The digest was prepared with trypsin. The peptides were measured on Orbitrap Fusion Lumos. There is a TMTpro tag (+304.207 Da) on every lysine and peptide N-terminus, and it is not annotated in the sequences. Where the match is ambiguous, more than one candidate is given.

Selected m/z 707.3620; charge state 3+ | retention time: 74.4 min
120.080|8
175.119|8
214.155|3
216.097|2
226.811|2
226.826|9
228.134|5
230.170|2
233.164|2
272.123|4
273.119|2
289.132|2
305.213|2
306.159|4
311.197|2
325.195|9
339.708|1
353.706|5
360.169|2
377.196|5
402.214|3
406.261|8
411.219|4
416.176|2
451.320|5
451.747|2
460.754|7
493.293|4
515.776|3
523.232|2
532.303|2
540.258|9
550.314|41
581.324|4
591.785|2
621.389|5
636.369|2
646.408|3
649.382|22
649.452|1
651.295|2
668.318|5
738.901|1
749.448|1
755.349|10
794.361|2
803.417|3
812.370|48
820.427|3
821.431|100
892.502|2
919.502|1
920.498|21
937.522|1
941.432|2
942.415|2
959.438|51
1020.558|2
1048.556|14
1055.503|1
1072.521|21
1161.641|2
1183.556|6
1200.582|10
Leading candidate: TSGVGDVQLFGSQYAMR
Confidence in the match: 99%
Other candidates: none
PTMs: only the fixed ones | Molecular formula: C86[13C]7H147N23[15N]2O29S | Calculated mass: 2119.0693 Da | Precursor error: -2.4 ppm | Share of listed intensity explained: 85% | Backbone bonds with an ion: 15 of 16 | Precursor neutral mass: 2119.064 Da | Order taken from the database: G5-D6
Peak labels: 821.43 = b6, 959.44 = y8, 812.37 = y7, 550.31 = b3, 649.38 = b4, 920.50 = b7, 1072.52 = y9, 1048.56 = b8, 755.35 = y6, 1200.58 = y10, 540.26 = y4, 175.12 = y1, 406.26 = b1, 120.08 = imm F, 1183.56 = y10-NH3, 377.20 = y3, 228.13 = int(VQ), 668.32 = y5, 621.39 = a4, 306.16 = y2, 493.29 = b2, 272.12 = int(VGD), 803.42 = b6-H2O, 942.42 = y8-NH3, 305.21 = tag ion, 1020.56 = a8, 794.36 = y7-H2O, 289.13 = y2-NH3, 532.30 = b3-H2O, 273.12 = int(GSQ), 1161.64 = b9, 591.79 = y10-H2O++, 651.30 = y5-NH3, 216.10 = int(SQ), 523.23 = y4-NH3, 892.50 = a7, 360.17 = y3-NH3, 941.43 = y8-H2O, 1055.50 = y9-NH3